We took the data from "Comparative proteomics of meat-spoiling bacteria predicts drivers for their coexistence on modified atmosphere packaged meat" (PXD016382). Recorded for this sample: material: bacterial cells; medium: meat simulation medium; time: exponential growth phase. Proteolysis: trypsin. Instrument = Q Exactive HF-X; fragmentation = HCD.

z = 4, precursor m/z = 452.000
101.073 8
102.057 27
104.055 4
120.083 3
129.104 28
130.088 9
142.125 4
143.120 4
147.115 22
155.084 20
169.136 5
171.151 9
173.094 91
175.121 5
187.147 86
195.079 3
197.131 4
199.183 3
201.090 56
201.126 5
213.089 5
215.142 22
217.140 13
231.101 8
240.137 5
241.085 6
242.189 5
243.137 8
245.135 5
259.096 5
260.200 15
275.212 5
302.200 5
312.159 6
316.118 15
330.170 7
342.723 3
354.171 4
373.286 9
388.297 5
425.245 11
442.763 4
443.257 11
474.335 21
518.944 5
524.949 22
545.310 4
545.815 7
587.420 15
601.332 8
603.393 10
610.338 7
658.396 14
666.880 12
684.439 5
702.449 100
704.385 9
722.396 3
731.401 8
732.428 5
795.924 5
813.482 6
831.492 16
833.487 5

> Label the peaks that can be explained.
187.147 (a(2)), 129.104 (y(1)-H2O), 102.057 (immonium E), 147.115 (y(1)), 215.142 (b(2)), 666.880 (y(11)++), 603.393 (y(5)), 130.088 (y(1)-NH3), 601.332 (y(10)-H2O++), 101.073 (immonium Q), 731.401 (y(12)++), 610.338 (y(10)++), 545.815 (y(9)++), 795.924 (y(13)++), 388.297 (y(3)), 732.428 (y(6)), 302.200 (y(5)++), 275.212 (y(2)), 833.487 (y(7)), 197.131 (b(2)-H2O), 722.396 (y(12)-H2O++)

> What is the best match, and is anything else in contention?
TIEEIEKETESQLKK
P(correct): 99%
Likely co-fragmented peptide: AEDITLLK (2+), giving 201.090 (b(2)), 260.200 (y(2)), 316.118 (b(3)), 373.286 (y(3)), 474.335 (y(4)), 587.420 (y(5)), 702.449 (y(6)), 831.492 (y(7))